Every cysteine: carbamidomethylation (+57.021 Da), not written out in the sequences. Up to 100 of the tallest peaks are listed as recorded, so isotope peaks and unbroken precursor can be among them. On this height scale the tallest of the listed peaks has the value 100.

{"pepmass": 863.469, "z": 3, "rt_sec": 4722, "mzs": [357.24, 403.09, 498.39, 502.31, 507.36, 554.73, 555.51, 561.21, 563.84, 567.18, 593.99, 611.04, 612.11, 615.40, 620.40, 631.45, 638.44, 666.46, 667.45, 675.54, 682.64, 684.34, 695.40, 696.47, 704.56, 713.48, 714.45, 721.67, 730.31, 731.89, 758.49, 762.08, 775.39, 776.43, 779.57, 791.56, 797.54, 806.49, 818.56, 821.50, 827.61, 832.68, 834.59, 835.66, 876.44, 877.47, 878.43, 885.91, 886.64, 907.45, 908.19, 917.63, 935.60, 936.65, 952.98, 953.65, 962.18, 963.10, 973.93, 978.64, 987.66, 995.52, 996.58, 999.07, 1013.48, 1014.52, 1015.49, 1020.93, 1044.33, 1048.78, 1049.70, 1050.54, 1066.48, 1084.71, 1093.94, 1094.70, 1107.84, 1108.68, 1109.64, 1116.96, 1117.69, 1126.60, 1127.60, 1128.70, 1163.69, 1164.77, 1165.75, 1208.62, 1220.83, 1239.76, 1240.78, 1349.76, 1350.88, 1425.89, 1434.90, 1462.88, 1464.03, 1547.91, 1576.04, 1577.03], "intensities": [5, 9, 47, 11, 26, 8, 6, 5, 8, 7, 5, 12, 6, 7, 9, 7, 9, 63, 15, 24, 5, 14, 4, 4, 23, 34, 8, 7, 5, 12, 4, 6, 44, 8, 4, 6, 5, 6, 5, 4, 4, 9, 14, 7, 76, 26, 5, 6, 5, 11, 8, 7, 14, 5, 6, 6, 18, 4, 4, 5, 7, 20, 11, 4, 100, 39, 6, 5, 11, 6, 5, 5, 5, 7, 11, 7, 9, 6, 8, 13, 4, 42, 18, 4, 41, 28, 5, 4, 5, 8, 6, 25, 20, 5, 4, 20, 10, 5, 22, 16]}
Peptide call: LSRPLVPATIDGEIIHTCLVNNR
Estimated probability: 99%
Modified residues: only the fixed ones
Monoisotopic mass: 2587.3904 Da
Share of listed intensity explained: 76%
Bonds covered: 15 of 22
Protein match: Uncharacterized protein (mhp537, Q600B9)
Protein positions: 243-265
Organism: Mesomycoplasma hyopneumoniae
Neutral mass: 2587.385 Da
Fragment annotation: y3 +NNR 403.09, y4 +V 502.31, y5 +L 615.40, y6 +C 775.39, y7 +T 876.44, y8 +H 1013.48, y8++ 507.36, y9 +I 1126.60, y9++ 563.84, y10 +I 1239.76, y10++ 620.40, y12 +GE 1425.89, y12++ 713.48, y14++ +ID 827.61, y17++ +PAT 962.18, y20++ +PLV 1116.96, b3 +LSR 357.24, b6 +PLV 666.46, b8 +PA 834.59, b9 +T 935.60, b10 +I 1048.78, b11 +D 1163.69, b12 +G 1220.83, b12++ 611.04, b13 +E 1349.76, b13++ 675.54, b14 +I 1462.88, b14++ 731.89, b15 +I 1576.04, b17++ +HT 907.45, b18++ +C 987.66, b19++ +L 1044.33, b20++ +V 1093.94, y8-H2O 995.52, y12-H2O++ 704.56, y20-H2O++ 1107.84, b9-H2O 917.63, a6 638.44, b6 iso1 667.45, y6 iso1 776.43, b8 iso1 835.66, y7 iso1 877.47, b9 iso1 936.65, y8-H2O iso1 996.58, y8 iso1 1014.52, b10 iso1 1049.70, y9 iso1 1127.60, b11 iso1 1164.77, y10 iso1 1240.78, b13 iso1 1350.88, b14 iso1 1464.03, b15 iso1 1577.03

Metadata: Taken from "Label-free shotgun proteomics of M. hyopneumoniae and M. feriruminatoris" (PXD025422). The study covers Mesomycoplasma hyopneumoniae 232 and Mycoplasma feriruminatoris. Sample conditions: strain: 232; material: cells; medium: Hayflick medium without glucose with 0.5% sodium pyruvate; time: 48 h growth. The digesting enzyme was trypsin. Tandem mass spectra were obtained on LTQ Orbitrap Velos by means of CID fragmentation. Fragment masses are of low resolution, good to about 0.5 m/z.